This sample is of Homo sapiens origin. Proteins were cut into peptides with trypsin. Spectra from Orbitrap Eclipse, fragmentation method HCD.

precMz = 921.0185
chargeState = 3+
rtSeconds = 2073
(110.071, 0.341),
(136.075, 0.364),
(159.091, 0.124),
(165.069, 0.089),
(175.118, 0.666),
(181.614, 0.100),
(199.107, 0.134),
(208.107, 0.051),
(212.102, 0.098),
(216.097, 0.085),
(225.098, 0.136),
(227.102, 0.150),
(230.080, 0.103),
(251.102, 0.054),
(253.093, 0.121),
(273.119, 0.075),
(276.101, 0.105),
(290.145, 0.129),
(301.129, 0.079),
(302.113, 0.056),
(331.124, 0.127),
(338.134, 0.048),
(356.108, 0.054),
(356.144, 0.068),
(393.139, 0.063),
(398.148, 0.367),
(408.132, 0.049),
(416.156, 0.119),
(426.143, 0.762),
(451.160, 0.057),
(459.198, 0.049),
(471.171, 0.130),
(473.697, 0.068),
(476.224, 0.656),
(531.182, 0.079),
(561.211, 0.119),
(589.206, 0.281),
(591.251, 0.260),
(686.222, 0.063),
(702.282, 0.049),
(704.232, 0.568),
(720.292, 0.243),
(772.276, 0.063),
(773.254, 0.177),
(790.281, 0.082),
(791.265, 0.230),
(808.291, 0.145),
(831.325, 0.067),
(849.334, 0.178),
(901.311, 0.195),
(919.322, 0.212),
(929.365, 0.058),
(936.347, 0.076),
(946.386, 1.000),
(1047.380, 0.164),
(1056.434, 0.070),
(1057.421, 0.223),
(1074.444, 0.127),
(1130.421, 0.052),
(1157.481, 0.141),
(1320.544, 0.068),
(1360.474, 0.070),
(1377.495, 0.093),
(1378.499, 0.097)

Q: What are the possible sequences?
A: [+42.0106]-MDHYDSQQTNDYM[+15.9949]QPEEDWDR
Posterior probability: 99%

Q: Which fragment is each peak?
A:
110.07: Imm-H
136.08: Imm-Y
159.09: Imm-W
175.12: y1
199.11: internal PE-28
216.10: internal SQ
225.10: internal DH-28
227.10: internal PE
253.09: internal DH
273.12: y2-17
276.10: internal M[+15.9949]Q
290.15: y2
301.13: internal HY
302.11: internal DW
331.12: internal DSQ
338.13: internal PEE-18
356.14: internal PEE
393.14: internal NDY
398.15: a3
408.13: b3-18
416.16: internal DHY
426.14: b3
451.16: b7-18^2+
459.20: y3-17
471.17: internal PEED
473.70: y7^2+
476.22: y3
531.18: internal DHYD
561.21: a4
589.21: b4
591.25: y4
686.22: b5-18
702.28: y5-18
704.23: b5
720.29: y5
772.28: internal PEEDWD
773.25: b6-18
791.27: b6
831.33: y6-18
849.33: y6
901.31: b7-18
919.32: b7
929.37: y7-17
946.39: y7
1047.38: b8
1056.43: y8-18
1057.42: y8-17
1074.44: y8
1130.42: b9-18
1157.48: y9-64
1320.54: y10-64
1360.47: b11-17
1377.50: b11
1378.50: b11 isotope

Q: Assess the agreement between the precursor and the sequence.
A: Computed m/z 921.0186, giving -0.1 ppm error.

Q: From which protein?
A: Alpha-actinin-1 (ACTN1, P12814), residues 1 to 21.

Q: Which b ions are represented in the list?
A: b3, b4, b5, b6, b7, b8 and b11.

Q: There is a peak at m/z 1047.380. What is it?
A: The annotation at m/z 1047.380 is b8, which stands for the first 8 residues (MDHYDSQQ), charge 1+.